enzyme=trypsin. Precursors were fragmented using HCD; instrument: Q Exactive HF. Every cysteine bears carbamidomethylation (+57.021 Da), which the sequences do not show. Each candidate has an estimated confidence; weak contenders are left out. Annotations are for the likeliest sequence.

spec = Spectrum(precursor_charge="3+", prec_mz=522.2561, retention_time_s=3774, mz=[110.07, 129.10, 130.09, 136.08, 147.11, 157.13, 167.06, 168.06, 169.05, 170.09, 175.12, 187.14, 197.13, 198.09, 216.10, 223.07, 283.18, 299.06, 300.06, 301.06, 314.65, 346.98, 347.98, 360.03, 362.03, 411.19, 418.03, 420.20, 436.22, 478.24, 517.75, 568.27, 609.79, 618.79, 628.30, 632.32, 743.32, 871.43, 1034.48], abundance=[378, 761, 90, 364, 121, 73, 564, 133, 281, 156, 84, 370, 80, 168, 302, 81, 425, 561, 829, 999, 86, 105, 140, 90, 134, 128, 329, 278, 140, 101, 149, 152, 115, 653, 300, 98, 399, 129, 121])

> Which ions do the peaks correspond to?
175.12 [y1 +R], 420.20 [y3 +NM], 628.30 [y5 +AH], 314.65 [y5²⁺], 743.32 [y6 +D], 871.43 [y7 +K], 436.22 [y7²⁺], 1034.48 [y8 +Y], 517.75 [y8²⁺], 568.27 [y9²⁺ +T], 618.79 [y10²⁺ +T], 216.10 [b3 +GGT], 609.79 [y10-H2O²⁺], 198.09 [b3-H2O], 110.07 [imm(H)], 136.08 [imm(Y)]

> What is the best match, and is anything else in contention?
GGTITTYKDAHNMR, probability 99%

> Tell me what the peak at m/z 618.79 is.
What appears at m/z 618.79 is y10²⁺, namely the last 10 residues (TTYKDAHNMR), charge 2+.

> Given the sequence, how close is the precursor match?
Calculated m/z 522.2561 implies an error of +0.1 ppm.

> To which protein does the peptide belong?
Elongation factor 2 (eef-2, P29691), residues 476 to 489.

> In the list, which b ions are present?
b3.